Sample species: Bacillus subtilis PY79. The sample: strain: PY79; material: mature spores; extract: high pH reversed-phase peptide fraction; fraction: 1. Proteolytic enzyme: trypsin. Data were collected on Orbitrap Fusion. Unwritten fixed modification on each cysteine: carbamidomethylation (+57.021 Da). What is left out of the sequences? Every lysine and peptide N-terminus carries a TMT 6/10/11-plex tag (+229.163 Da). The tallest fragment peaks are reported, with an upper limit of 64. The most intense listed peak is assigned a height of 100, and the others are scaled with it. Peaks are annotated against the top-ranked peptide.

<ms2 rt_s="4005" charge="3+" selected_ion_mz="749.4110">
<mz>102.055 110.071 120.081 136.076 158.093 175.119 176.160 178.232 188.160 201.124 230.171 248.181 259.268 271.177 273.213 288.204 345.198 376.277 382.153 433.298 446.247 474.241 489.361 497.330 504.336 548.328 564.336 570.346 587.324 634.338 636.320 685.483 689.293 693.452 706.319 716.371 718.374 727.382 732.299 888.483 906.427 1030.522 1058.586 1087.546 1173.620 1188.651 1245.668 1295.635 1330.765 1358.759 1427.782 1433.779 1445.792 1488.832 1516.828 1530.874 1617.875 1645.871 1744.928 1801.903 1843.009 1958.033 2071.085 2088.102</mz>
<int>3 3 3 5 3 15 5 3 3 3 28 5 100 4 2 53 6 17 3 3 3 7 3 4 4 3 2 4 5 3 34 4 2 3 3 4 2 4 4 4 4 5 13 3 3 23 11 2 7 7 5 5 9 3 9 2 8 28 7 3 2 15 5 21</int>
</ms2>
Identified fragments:
  175.119 y1
  288.204 y2
  888.483 y8
  1058.586 y10
  1173.620 y11
  1530.874 y12
  345.198 b1
  474.241 b2
  587.324 b3
  716.371 b4
  1188.651 b6
  1245.668 b7
  1358.759 b8
  1445.792 b9
  1516.828 b10
  1645.871 b11
  1744.928 b12
  158.093 y1-NH3
  271.177 y2-NH3
  1427.782 b9-H2O
  446.247 a2
  1330.765 a8
  1488.832 a10
  1617.875 a11
  102.055 immonium E
  230.171 whole tag
Interpretation: DELEKDGISAEVVDLR
Confidence: 99%
Mods: only the fixed ones
Molecular formula: C91[13C]8H166N22[15N]2O34
Calculated monoisotopic mass: 2245.2207 Da
Intensity explained: 47%
Bonds covered: 14 of 15
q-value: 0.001
Source protein: Pyruvate dehydrogenase E1 component subunit beta (pdhB, P21882)
Position in protein: 222-237
Species: Bacillus subtilis
Specificity: one end was not made by the enzyme